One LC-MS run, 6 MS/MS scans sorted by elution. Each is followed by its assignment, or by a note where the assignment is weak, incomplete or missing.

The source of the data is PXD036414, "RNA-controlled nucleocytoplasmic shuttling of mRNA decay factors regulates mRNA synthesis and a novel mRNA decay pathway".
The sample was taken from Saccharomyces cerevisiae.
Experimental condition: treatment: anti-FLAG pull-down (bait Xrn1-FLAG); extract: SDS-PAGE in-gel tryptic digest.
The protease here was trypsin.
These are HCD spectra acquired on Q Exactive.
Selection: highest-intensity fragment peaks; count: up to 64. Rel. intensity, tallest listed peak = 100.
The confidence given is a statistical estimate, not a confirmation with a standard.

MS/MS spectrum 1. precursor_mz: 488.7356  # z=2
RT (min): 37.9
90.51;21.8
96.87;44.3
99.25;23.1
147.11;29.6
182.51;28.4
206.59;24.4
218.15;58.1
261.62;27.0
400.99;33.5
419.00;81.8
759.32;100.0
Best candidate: RGNVC[+57.0215]GDAK
Probability correct: 90%
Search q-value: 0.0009 | Species: Saccharomyces cerevisiae
Marked peaks:
| m/z | ion |
|---|---|
| 759.32 | b7 |
| 218.15 | y2 |
| 147.11 | y1 |

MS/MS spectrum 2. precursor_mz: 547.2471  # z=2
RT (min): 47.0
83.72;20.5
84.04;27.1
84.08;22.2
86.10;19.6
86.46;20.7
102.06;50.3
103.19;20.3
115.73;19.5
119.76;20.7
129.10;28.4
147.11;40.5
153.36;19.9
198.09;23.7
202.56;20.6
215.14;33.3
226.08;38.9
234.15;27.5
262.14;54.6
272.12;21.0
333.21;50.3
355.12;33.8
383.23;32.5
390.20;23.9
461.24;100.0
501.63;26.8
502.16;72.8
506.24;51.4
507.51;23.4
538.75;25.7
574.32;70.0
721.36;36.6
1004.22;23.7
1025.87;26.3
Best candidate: ENEM[+15.9949]LAQDK
Probability correct: 99%
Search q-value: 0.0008 | Species: Saccharomyces cerevisiae
Marked peaks:
| m/z | ion |
|---|---|
| 461.24 | y4 |
| 502.16 | b4-H2O |
| 574.32 | y5 |
| 262.14 | y2 |
| 102.06 | a1 |
| 147.11 | y1 |
| 226.08 | b2-H2O |
| 721.36 | y6 |
| 355.12 | b3-H2O |
| 129.10 | y1-H2O |
| 84.04 | imm E-H2O |
| 390.20 | y3 |
| 84.08 | imm K-NH3 |
| 86.10 | imm L/I |

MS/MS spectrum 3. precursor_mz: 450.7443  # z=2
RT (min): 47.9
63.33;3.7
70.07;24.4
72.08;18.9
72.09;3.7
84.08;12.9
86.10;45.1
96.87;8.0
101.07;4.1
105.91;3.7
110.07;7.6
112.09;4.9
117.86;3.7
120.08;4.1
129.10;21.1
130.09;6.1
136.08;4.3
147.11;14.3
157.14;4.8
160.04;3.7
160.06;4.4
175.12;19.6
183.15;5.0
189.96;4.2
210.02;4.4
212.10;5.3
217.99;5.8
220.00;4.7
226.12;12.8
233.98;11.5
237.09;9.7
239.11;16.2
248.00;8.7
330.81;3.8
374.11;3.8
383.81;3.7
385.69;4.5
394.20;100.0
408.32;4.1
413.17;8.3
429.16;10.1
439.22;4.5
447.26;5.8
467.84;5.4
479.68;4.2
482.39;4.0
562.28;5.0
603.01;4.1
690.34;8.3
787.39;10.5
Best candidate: IPQDSVNK
Probability correct: 98%
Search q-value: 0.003 | Species: Saccharomyces cerevisiae
Marked peaks:
| m/z | ion |
|---|---|
| 394.20 | y7++ |
| 86.10 | imm L/I |
| 70.07 | imm P |
| 129.10 | y1-H2O |
| 72.08 | imm V |
| 147.11 | y1 |
| 84.08 | imm K-NH3 |
| 226.12 | internal-PQ |
| 787.39 | y7 |
| 690.34 | y6 |
| 130.09 | y1-NH3 |
| 447.26 | y4 |
| 562.28 | y5 |
| 183.15 | a2 |
| 385.69 | y7-NH3++ |
| 101.07 | imm Q |

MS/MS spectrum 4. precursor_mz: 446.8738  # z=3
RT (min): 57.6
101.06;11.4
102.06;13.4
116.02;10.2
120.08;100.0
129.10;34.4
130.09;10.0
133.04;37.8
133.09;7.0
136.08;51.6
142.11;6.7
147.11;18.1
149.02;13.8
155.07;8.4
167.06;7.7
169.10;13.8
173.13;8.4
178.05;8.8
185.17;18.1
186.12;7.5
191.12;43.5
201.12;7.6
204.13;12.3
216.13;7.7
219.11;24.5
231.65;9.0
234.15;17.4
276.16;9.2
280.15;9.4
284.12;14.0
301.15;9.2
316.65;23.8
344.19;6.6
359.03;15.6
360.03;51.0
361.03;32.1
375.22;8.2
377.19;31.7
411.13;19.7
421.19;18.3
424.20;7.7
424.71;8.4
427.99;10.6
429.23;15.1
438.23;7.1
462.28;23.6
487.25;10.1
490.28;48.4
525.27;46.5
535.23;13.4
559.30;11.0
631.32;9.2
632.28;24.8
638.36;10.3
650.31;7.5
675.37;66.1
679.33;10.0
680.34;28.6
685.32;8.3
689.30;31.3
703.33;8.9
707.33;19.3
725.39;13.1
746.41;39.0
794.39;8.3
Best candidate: RYGIC[+57.0215]GPNGC[+57.0215]GK
Probability correct: 99%
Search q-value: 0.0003 | Species: Saccharomyces cerevisiae
Marked peaks:
| m/z | ion |
|---|---|
| 136.08 | imm Y |
| 490.28 | b4 |
| 133.04 | imm C(cam) |
| 129.10 | y1-H2O |
| 377.19 | b3 |
| 689.30 | y7 |
| 632.28 | y6 |
| 316.65 | y6++ |
| 462.28 | a4 |
| 707.33 | b6 |
| 421.19 | y4 |
| 147.11 | y1 |
| 535.23 | y5 |
| 204.13 | y2 |
| 130.09 | y1-NH3 |
| 679.33 | a6 |
| 650.31 | b5 |
| 186.12 | y2-H2O |
Probably co-isolated: SKAEAESLYQSK (3+), giving b2 216.13, y2 234.15, b5 487.25, y4 525.27, y5 638.36, b7 703.33, y6 725.39

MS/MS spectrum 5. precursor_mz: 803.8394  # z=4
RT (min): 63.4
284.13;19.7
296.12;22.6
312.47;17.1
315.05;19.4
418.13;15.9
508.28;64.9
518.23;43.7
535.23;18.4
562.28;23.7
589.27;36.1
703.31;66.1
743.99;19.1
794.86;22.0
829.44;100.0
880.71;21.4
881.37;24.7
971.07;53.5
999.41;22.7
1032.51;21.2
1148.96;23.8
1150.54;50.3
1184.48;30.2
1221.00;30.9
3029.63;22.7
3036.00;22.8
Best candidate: DSVDGVVRDEDNDEDVHNNGDAAANANNDR
Probability correct: 60%
Marked peaks:
| m/z | ion |
|---|---|
| 703.31 | y6 |
| 971.07 | y27+++ |
| 518.23 | y4 |
| 589.27 | y5 |
| 1184.48 | b22++ |
| 1148.96 | b21++ |
| 880.71 | y24+++ |
| 284.13 | b3-H2O |

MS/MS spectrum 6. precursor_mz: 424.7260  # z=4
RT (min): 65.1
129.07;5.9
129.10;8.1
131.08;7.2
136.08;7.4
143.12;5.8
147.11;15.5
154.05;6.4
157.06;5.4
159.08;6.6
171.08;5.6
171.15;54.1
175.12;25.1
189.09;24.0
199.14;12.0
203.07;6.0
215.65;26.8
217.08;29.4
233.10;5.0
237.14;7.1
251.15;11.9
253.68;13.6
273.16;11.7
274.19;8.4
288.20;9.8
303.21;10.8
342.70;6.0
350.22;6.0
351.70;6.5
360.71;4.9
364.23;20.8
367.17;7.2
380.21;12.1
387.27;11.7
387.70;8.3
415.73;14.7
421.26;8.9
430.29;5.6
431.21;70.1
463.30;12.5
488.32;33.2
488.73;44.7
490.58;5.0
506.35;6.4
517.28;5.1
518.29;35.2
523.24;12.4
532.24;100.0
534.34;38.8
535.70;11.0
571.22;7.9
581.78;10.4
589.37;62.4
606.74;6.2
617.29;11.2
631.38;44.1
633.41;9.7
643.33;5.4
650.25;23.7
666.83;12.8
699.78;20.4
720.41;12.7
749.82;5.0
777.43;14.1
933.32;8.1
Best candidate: LLHVAVSDSNDDVRR
Probability correct: 99%
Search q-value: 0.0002 | Species: Saccharomyces cerevisiae
Marked peaks:
| m/z | ion |
|---|---|
| 532.24 | y9++ |
| 431.21 | y7++ |
| 488.73 | y8++ |
| 534.34 | b5 |
| 215.65 | y3++ |
| 175.12 | y1 |
| 364.23 | b3 |
| 666.83 | y12++ |
| 463.30 | b4 |
| 523.24 | y9-H2O++ |
| 273.16 | y4++ |
| 617.29 | y11++ |
| 581.78 | y10++ |
| 633.41 | b6 |
| 421.26 | internal-LHVA |
| 387.70 | y6++ |
| 506.35 | a5 |
| 350.22 | internal-LHV |
| 430.29 | y3 |
| 490.58 | y13+++ |